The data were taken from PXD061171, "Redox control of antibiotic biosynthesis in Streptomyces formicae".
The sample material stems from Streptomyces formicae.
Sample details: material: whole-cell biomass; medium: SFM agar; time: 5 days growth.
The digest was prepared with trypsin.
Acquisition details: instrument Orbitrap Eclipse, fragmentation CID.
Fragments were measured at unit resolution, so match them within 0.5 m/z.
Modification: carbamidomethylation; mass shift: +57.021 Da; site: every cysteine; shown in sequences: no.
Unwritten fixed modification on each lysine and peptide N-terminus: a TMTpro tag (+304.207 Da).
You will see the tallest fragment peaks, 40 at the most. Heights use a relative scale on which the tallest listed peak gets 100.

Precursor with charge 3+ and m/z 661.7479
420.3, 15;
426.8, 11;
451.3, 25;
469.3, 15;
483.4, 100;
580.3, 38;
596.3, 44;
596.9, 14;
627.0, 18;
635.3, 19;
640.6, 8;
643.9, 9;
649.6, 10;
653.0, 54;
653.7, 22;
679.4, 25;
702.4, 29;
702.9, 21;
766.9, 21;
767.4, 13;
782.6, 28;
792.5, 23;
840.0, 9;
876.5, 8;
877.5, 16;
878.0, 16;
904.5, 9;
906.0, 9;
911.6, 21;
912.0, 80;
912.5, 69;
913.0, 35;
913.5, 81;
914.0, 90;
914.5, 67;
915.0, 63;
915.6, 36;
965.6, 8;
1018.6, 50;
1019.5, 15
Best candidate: DKLPELVEK
Assignment confidence: 99%
Modified residues: only the fixed ones
Chemical formula: C72[13C]21H158N14[15N]6O25
Calculated mass: 1982.2234 Da
Precursor mass error: -0.8 ppm
Intensity explained: 41%
Backbone bonds with an ion: 7 of 8
Species: Streptomyces formicae
Order not fixed by the main ion series: P4-E5
Assigned peaks: 451.3 (y(1)); 580.3 (y(2)); 679.4 (y(3)); 792.5 (y(4)); 1018.6 (y(6)); 782.6 (y(8)++); 420.3 (b(1)); 426.8 (b(2)++); 965.6 (b(3)); 483.4 (b(3)++); 596.3 (b(5)++); 653.0 (b(6)++); 702.4 (b(7)++); 766.9 (b(8)++); 904.5 (y(5)-NH3); 643.9 (b(6)-H2O++); 1019.5 (y(6) iso1)